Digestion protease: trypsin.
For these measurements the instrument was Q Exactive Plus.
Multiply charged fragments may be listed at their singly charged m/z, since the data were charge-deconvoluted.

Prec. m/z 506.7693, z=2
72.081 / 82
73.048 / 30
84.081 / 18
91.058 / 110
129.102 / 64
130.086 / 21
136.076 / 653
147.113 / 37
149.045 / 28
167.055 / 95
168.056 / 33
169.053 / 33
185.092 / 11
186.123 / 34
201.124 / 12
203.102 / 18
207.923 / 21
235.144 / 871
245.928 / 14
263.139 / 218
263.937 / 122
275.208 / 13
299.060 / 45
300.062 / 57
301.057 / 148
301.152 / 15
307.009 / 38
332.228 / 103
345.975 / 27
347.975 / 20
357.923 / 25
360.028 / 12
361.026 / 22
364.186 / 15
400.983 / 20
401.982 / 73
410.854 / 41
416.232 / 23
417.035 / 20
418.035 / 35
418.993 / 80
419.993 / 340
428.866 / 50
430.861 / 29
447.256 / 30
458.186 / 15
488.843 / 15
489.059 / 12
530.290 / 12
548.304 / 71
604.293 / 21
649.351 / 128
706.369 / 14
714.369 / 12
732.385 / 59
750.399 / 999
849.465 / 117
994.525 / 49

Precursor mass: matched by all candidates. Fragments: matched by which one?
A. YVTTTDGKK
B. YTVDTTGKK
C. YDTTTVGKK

YVTTTDGKK, choice A.

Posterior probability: 99%
Fragment matches:
147.113 y1
275.208 y2
332.228 y3
447.256 y4
548.304 y5
649.351 y6
750.399 y7
849.465 y8
263.139 b2
364.186 b3
129.102 y1-18
130.086 y1-17
530.290 y5-18
732.385 y7-18
416.232 y8-18^2
235.144 a2
185.092 int(TT-18)
186.123 int(GK)
201.124 int(VT)
203.102 int(TT)
301.152 int(DGK)
72.081 immonium V
84.081 immonium K-17
136.076 immonium Y